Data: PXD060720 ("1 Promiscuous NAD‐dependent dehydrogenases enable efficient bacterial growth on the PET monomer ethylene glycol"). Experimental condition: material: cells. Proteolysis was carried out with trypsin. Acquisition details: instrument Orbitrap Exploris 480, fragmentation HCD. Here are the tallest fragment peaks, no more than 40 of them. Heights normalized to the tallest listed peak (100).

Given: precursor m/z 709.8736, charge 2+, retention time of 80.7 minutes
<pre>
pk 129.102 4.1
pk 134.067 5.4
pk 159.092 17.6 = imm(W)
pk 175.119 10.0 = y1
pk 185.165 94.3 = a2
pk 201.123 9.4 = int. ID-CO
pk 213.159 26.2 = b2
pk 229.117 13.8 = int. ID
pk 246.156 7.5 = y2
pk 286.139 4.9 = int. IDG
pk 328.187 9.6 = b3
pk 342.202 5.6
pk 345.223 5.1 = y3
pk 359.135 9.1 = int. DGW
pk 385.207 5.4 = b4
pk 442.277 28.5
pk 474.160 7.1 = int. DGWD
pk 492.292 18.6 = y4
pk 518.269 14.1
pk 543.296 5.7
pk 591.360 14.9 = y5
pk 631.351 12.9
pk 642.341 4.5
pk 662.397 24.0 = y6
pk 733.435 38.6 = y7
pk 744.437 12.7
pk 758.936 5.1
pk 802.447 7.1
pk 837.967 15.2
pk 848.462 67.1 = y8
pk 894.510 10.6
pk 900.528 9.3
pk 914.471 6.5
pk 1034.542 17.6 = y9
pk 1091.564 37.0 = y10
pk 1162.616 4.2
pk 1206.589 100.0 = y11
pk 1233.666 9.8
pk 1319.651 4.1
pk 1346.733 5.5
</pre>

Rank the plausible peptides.
VIDGWDAAVFVAR
ID confidence: very high